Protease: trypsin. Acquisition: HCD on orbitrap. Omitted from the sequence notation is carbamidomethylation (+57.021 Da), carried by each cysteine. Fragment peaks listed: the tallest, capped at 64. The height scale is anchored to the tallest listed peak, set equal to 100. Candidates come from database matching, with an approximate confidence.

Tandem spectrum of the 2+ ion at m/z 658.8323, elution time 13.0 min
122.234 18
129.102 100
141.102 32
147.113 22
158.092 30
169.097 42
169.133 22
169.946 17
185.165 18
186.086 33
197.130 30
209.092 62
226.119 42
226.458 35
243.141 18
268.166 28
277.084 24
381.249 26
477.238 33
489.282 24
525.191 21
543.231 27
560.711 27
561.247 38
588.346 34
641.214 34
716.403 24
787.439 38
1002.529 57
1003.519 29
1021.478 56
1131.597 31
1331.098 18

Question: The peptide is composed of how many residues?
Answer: 13 amino acid residues.

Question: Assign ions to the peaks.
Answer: 158.09 a2, 186.09 b2, 489.28 y5, 588.35 y6, 716.40 y7, 787.44 y8, 1002.53 y10

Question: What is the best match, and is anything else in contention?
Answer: NAESQAQVAATAR
ID confidence: 0.99
Other candidates: none

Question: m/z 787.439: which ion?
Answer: The ion y8 gives the peak at m/z 787.439; it corresponds to the last 8 residues (AQVAATAR), charge 1+.